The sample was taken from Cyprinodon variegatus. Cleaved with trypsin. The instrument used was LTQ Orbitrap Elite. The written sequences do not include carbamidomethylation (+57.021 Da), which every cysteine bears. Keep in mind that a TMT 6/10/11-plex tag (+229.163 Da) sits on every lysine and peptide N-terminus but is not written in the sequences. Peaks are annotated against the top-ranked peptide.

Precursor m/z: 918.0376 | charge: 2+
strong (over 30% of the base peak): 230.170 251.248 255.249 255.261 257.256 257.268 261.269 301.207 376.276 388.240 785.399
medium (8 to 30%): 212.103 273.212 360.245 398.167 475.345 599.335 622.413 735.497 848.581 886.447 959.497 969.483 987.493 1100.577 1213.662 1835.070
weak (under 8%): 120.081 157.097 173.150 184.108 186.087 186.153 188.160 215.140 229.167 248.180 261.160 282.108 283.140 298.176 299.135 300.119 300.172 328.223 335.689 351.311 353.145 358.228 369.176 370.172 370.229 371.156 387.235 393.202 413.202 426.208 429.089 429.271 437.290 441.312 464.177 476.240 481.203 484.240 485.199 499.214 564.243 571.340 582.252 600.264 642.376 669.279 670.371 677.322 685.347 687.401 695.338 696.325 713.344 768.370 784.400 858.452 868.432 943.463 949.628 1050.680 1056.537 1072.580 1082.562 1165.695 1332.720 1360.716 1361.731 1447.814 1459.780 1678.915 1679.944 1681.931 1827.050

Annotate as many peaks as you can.
376.276 [y1+] | 475.345 [y2+] | 622.413 [y3+] | 735.497 [y4+] | 848.581 [y5+] | 949.628 [y6+] | 1050.680 [y7+] | 1165.695 [y8+] | 301.207 [b1+] | 388.240 [b2+] | 599.335 [b4+] | 670.371 [b5+] | 785.399 [b6+] | 886.447 [b7+] | 987.493 [b8+] | 1100.577 [b9+] | 1213.662 [b10+] | 370.229 [b2-H2O+] | 768.370 [b6-NH3+] | 868.432 [b7-H2O+] | 969.483 [b8-H2O+] | 1082.562 [b9-H2O+] | 273.212 [a1+] | 360.245 [a2+] | 571.340 [a4+] | 642.376 [a5+] | 858.452 [a7+] | 959.497 [a8+] | 1072.580 [a9+] | 1835.070 [p+] | 283.140 [internal PNA] | 299.135 [internal SPN] | 328.223 [internal TIL] | 370.172 [internal SPNA] | 398.167 [internal PNAD] | 429.271 [internal TTIL] | 499.214 [internal PNADT] | 600.264 [internal PNADTT] | 120.081 [imm. F] | 230.170 [cleaved tag]

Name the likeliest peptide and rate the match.
- ASPNADTTILFVK, probability 99%

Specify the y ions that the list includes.
y1, y2, y3, y4, y5, y6, y7 and y8.

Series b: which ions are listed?
b1, b2, b4, b5, b6, b7, b8, b9 and b10.

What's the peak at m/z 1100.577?
m/z 1100.577 represents b9+, namely the first 9 residues (ASPNADTTI), charge 1+.

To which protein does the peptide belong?
Translocon-associated protein subunit alpha (A0A3Q2CWU8), residues 85 to 97 (other genes whose proteins hold it: 1).